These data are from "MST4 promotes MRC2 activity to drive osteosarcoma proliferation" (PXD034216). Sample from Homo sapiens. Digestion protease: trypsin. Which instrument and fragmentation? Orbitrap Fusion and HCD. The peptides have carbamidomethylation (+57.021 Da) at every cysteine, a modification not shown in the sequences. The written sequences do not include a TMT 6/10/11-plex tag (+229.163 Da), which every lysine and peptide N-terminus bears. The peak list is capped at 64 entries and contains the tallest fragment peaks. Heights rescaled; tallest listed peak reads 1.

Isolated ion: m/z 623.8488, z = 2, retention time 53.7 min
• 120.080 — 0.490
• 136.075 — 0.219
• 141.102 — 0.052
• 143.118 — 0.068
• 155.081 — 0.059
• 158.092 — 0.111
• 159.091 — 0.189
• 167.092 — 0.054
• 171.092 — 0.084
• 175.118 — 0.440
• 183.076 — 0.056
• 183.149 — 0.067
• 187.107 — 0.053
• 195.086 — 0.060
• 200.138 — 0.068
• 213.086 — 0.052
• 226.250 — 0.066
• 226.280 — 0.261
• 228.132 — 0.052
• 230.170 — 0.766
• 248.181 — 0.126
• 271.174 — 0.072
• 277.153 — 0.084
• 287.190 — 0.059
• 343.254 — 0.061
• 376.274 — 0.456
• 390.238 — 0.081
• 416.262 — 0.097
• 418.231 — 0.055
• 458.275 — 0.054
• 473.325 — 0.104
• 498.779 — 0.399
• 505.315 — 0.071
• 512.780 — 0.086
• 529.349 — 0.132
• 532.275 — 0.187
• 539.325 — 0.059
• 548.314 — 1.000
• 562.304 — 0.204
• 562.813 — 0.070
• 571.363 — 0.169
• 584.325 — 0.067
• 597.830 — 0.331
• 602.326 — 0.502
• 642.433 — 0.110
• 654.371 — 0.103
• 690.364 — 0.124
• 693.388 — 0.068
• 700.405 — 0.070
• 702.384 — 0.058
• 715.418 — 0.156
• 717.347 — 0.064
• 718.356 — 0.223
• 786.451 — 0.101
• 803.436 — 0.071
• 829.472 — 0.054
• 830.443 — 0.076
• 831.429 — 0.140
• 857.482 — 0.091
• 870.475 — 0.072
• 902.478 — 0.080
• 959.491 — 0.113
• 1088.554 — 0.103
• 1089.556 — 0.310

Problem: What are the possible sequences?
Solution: GMNWLAGLR
Match probability: 99%

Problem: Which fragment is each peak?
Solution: [(158.092, "y1-NH3"), (159.091, "imm W"), (175.118, "y1"), (230.170, "cleaved tag"), (271.174, "y2-NH3"), (287.190, "b1"), (390.238, "a2"), (416.262, "y4"), (418.231, "b2"), (529.349, "y5"), (532.275, "b3"), (690.364, "a4"), (715.418, "y6"), (718.356, "b4"), (829.472, "y7"), (831.429, "b5"), (902.478, "b6"), (959.491, "b7")]

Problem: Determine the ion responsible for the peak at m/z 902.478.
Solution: What appears at m/z 902.478 is b6, namely the first 6 residues (GMNWLA), charge 1+.

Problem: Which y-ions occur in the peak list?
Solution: y1, y4, y5, y6 and y7.